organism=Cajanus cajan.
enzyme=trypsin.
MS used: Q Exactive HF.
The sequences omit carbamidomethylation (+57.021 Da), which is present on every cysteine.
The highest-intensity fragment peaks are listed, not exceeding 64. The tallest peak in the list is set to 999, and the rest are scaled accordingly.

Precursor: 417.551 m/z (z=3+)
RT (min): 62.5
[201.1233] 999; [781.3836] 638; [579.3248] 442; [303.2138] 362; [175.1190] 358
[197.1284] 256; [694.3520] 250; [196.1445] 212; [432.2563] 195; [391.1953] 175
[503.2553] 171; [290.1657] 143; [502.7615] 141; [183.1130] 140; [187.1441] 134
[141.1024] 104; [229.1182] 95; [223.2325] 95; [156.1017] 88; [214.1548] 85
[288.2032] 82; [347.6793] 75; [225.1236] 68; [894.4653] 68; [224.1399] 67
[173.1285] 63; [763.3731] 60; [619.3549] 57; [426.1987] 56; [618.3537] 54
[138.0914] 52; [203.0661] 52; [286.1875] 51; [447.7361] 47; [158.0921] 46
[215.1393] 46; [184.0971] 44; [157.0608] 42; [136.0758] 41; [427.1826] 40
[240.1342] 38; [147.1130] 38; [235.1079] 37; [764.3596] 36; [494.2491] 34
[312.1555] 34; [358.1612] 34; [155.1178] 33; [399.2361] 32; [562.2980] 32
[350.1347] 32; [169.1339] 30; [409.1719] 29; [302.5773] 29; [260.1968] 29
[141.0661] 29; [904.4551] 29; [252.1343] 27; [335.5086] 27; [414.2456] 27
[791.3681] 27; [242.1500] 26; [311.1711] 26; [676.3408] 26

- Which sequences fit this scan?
  1. DLQLSDFEKR (confidence 0.99)

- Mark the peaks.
  201.1233 -> a2 | 781.3836 -> y6 | 579.3248 -> y4 | 303.2138 -> y2 | 175.1190 -> y1 | 694.3520 -> y5 | 432.2563 -> y3 | 391.1953 -> y6++ | 503.2553 -> y8-NH3++ | 290.1657 -> y4++ | 502.7615 -> y8-H2O++ | 229.1182 -> b2 | 214.1548 -> int LQ-CO | 347.6793 -> y5++ | 894.4653 -> y7 | 763.3731 -> y6-H2O | 203.0661 -> int SD | 286.1875 -> y2-NH3 | 447.7361 -> y7++ | 158.0921 -> y1-NH3 | 764.3596 -> y6-NH3 | 562.2980 -> y4-NH3 | 350.1347 -> int SDF | 414.2456 -> y3-H2O | 242.1500 -> int LQ | 676.3408 -> y5-H2O

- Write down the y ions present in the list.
  y1, y2, y3, y4, y5, y6 and y7.